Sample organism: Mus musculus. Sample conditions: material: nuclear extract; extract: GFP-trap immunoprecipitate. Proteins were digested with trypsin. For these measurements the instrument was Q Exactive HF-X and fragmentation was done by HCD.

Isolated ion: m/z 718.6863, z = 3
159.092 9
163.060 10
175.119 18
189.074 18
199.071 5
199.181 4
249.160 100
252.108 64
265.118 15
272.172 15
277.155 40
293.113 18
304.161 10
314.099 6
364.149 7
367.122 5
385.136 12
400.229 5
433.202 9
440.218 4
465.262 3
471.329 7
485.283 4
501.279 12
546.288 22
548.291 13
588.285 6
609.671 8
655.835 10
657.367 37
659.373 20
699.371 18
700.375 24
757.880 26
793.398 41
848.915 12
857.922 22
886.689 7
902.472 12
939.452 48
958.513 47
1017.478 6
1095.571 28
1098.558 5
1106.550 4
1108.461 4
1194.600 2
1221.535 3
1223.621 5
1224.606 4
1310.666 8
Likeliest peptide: YLYEAGFSQHGMIGVTQPR (0.99)
PTMs: none | Chemical formula: C97H144N26O28S | Precursor error: +0.3 ppm | Intensity explained: 63% | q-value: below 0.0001 | Protein match: Probable ATP-dependent RNA helicase DHX40 (Dhx40, Q6PE54) | Measured neutral mass: 2153.037 Da
Identified fragments:
159.092 9 ?
163.060 10 ?
175.119 18 y1
189.074 18 ?
199.071 5 ?
199.181 4 ?
249.160 100 a2
252.108 64 ?
265.118 15 YE-CO internal
272.172 15 y2
277.155 40 b2
293.113 18 YE internal
304.161 10 ?
314.099 6 ?
364.149 7 YEA internal
367.122 5 ?
385.136 12 ?
400.229 5 y3
433.202 9 ?
440.218 4 b3
465.262 3 ?
471.329 7 ?
485.283 4 ?
501.279 12 y4
546.288 22 ?
548.291 13 y10^2
588.285 6 ?
609.671 8 ?
655.835 10 y12^2
657.367 37 y6
659.373 20 ?
699.371 18 ?
700.375 24 ?
757.880 26 y14^2
793.398 41 y15^2
848.915 12 y16-H2O^2
857.922 22 y16^2
886.689 7 ?
902.472 12 ?
939.452 48 y17^2
958.513 47 y9
1017.478 6 ?
1095.571 28 y10
1098.558 5 ?
1106.550 4 ?
1108.461 4 ?
1194.600 2 ?
1221.535 3 ?
1223.621 5 y11
1224.606 4 ?
1310.666 8 y12